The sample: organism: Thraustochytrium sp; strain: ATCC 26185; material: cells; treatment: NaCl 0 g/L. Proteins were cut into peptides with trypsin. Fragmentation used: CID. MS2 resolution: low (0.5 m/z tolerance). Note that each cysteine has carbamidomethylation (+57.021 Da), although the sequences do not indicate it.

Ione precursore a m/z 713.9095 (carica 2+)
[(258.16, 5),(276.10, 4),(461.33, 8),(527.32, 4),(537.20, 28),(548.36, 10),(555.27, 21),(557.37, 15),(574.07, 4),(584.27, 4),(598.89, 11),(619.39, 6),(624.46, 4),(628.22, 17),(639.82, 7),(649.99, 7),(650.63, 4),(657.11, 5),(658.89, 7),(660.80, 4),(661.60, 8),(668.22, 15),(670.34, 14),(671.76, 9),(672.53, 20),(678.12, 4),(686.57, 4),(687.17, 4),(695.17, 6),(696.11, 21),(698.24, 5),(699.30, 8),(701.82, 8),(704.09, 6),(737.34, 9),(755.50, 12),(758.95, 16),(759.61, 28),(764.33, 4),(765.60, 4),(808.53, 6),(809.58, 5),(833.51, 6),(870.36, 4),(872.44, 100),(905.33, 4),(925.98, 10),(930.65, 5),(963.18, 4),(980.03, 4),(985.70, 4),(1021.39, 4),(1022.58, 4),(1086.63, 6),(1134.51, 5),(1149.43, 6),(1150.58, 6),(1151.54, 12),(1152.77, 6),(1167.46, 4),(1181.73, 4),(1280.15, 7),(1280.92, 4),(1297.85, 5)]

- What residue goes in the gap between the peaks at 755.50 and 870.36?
  The gap comes to 114.86. The residue that fits is aspartate (D), residue mass 115.03.

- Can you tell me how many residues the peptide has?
  Residue count: 13.

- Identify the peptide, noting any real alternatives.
  * IVQTILSDPALEK | 99%

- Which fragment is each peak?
  276.10 y_2 | 557.37 y_5 | 672.53 y_6 | 759.61 y_7 | 872.44 y_8 | 985.70 y_9 | 1086.63 y_10 | 555.27 b_5 | 668.22 b_6 | 755.50 b_7 | 870.36 b_8 | 1151.54 b_11 | 258.16 y_2-H2O | 598.89 y_11-H2O 2+ | 537.20 b_5-H2O | 737.34 b_7-H2O | 1021.39 b_10-NH3 | 1134.51 b_11-NH3 | 527.32 a_5

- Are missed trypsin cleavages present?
  No.

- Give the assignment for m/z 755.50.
  m/z 755.50 corresponds to b_7, i.e. the first 7 residues (IVQTILS), charge 1+.

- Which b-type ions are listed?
  b5, b6, b7, b8 and b11.